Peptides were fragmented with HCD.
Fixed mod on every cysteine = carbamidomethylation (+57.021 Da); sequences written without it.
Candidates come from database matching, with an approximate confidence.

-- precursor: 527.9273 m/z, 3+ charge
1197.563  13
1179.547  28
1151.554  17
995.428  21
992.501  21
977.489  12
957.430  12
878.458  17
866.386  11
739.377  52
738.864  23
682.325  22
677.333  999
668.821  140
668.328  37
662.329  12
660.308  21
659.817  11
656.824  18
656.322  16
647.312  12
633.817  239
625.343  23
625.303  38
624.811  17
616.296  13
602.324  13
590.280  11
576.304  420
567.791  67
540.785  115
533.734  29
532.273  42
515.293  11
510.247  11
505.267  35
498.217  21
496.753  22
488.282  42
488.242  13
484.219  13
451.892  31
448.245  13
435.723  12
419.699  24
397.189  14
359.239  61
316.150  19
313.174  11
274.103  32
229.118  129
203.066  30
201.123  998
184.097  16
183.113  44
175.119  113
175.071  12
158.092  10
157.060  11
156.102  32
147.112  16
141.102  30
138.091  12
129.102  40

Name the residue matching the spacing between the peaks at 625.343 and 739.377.
It works out to 114.034, which fits asparagine (N) (residue mass 114.043).

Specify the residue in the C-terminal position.
It is arginine (R).

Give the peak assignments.
677.333 y12^2
201.123 a2
576.304 y10^2
633.817 y11^2
668.821 y12-NH3^2
229.118 b2
540.785 y9^2
175.119 y1
567.791 y10-NH3^2
359.239 y3
739.377 y6
532.273 y9-NH3^2
488.282 y4
625.303 y11-NH3^2
668.328 y12-H2O^2
505.267 y8^2
274.103 internal SDA
451.892 y12^3
203.066 internal SD
625.343 y5
496.753 y8-NH3^2
992.501 y8-NH3
316.150 b3
624.811 y11-H2O^2
878.458 y7-NH3
448.245 y7^2
957.430 b9
175.071 internal SD-CO
313.174 y5^2
158.092 y1-NH3

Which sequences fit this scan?
DLSDAANRNHEALR 99%